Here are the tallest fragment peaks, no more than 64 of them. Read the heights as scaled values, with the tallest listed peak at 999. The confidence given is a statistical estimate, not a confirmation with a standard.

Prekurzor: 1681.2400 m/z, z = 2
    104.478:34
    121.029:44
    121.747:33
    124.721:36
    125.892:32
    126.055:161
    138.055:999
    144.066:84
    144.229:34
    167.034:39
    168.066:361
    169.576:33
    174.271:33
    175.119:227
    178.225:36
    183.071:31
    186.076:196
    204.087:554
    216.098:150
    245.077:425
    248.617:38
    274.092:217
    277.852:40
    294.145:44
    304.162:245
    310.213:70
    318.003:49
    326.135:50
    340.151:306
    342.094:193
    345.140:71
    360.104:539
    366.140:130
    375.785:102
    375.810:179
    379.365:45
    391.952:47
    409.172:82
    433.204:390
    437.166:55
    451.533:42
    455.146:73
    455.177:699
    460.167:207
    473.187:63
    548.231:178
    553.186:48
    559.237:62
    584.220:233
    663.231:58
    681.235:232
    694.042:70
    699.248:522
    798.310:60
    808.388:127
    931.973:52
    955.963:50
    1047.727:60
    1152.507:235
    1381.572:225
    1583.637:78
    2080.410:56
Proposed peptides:
1. (pyro)-QDLDEDVSQEDVPLVISDGGDSEQFIDEER, probability 0.90
Modifications: cyclisation to pyroglutamate on the N-terminus
Formula: C140H213N35O61
Calculated mass: 3360.4641 Da
Matched intensity: 50%
Backbone bonds with an ion: 13 of 29
From protein: Salivary acidic proline-rich phosphoprotein 1/2 (PRH1, P02810)
Taxon: Homo sapiens
Peak labels: b4 (455.177), internal DED (360.104), b6 (699.248), y3 (433.204), b3 (340.151), y2 (304.162), y9 (1152.507), b5 (584.220), b6-H2O (681.235), y1 (175.119), y12 (1381.572), internal SQED (460.167), internal DED-H2O (342.094), y4 (548.231), y6 (808.388), y14 (1583.637), internal SQE (345.140), internal VPL (310.213), internal DLDE (473.187), b7 (798.310), b4-H2O (437.166)

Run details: Source species: Homo sapiens. Sample conditions: material: induced sputum supernatant. Dissociation method: HCD.